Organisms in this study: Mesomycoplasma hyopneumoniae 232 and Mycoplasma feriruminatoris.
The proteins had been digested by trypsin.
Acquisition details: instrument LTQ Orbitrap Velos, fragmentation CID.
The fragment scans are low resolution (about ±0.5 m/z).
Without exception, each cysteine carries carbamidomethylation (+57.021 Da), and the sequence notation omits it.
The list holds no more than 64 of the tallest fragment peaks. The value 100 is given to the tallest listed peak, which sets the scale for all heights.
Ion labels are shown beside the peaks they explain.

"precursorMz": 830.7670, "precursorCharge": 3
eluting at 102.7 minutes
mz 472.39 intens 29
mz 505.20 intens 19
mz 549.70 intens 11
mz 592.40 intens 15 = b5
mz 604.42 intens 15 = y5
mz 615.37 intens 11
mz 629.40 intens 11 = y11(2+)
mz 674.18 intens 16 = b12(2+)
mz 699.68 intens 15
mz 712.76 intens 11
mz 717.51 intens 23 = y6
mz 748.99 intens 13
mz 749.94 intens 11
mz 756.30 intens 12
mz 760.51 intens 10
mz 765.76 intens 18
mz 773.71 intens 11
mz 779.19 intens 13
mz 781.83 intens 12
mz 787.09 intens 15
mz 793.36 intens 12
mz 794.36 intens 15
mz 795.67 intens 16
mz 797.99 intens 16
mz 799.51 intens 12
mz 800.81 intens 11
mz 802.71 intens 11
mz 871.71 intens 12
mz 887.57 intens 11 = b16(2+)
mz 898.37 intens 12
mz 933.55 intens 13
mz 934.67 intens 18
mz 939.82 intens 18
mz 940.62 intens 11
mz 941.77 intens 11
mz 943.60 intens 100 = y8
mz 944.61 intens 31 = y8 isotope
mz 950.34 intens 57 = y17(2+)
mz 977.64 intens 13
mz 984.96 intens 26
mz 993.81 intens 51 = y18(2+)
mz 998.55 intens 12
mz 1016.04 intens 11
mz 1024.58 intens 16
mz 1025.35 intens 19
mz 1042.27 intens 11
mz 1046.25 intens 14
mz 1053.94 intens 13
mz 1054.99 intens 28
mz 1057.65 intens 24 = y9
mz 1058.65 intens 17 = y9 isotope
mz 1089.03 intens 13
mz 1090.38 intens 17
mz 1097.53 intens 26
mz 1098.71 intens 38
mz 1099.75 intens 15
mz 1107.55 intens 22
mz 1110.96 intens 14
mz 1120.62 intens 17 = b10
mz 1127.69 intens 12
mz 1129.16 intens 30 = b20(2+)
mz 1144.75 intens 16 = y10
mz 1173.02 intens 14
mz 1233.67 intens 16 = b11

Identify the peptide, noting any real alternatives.
NYNLSPFNGIILSNPEIEQISK
Chance of being right: 0.99
Other candidates: none in contention

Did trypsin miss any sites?
None present.

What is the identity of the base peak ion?
You are looking at y8 at m/z 943.60, which corresponds to the last 8 residues (PEIEQISK), charge 1+.

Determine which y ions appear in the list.
y5, y6, y8, y9, y10, y11, y17 and y18.

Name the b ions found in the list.
b5, b10, b11, b12, b16 and b20.